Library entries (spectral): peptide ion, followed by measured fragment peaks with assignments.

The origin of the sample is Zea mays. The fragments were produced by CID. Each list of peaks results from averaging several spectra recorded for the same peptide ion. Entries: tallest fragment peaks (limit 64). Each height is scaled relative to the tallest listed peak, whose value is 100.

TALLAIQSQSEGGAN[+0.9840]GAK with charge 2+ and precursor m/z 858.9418
261.157 [18]
284.151 [16]
286.165 [24] [b3]
349.133 [13]
357.212 [17]
371.259 [17] [a4]
372.257 [17]
390.195 [16] [y4]
399.260 [21] [b4]
413.199 [18]
431.206 [37]
442.295 [28] [a5]
470.290 [100] [b5]
507.284 [30]
575.267 [36] [y7]
583.373 [49] [b6]
585.377 [15]
610.313 [14]
615.776 [15] [y13-NH3^2]
633.297 [17]
663.380 [36]
678.368 [18]
704.312 [46] [y8]
709.294 [32]
711.427 [34] [b7]
716.341 [17] [y15^2]
750.326 [19]
758.827 [14]
759.343 [20]
766.867 [14]
772.877 [15] [y16^2]
791.347 [43] [y9]
792.412 [22]
793.416 [27]
798.465 [13] [b8]
799.469 [18]
809.354 [36]
819.340 [16]
841.371 [19]
841.883 [21]
849.900 [28] [parent-H2O^2]
850.359 [18]
850.436 [23] [parent-NH3^2]
851.391 [26]
860.844 [37]
861.357 [55]
909.331 [17]
919.394 [15] [y10]
920.406 [20]
921.452 [19]
1006.430 [63] [y11]
1008.477 [35]
1010.491 [24]
1054.426 [16]
1117.449 [16] [y12-NH3]
1123.506 [31]
1134.481 [64] [y12]
1210.484 [17]
1231.545 [20]
1247.578 [43] [y13]
1286.584 [23]
1287.574 [26]
1318.615 [39] [y14]
1319.599 [13] [y14 13C]
P(correct): 99%

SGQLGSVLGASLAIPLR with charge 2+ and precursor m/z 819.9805
273.114 [18] [b3]
358.204 [8] [a4]
385.249 [59] [y3]
386.197 [14] [b4]
443.218 [14] [b5]
470.290 [21]
495.211 [6]
498.332 [18] [y4]
512.238 [12] [b6-H2O]
530.248 [16] [b6]
554.285 [5]
569.368 [18] [y5]
583.311 [8]
594.281 [10]
601.320 [10] [a7]
611.305 [37] [b7-H2O]
629.316 [25] [b7]
682.451 [16] [y6]
683.914 [8] [y14^2]
714.405 [8] [a8]
724.389 [13] [b8-H2O]
742.398 [32] [b8]
769.482 [35] [y7]
781.407 [12] [b9-H2O]
782.467 [13]
799.420 [10] [b9]
810.964 [11] [parent-H2O^2]
811.462 [12] [parent-NH3^2]
821.916 [15]
840.518 [24] [y8]
852.446 [6] [b10-H2O]
870.453 [12] [b10]
897.538 [100] [y9]
1010.622 [65] [y10]
1052.559 [6] [b12-H2O]
1057.506 [39]
1109.689 [18] [y11]
1141.609 [8] [b13]
1196.722 [11] [y12]
1253.743 [21] [y13]
1366.823 [5] [y14]
P(correct): 99%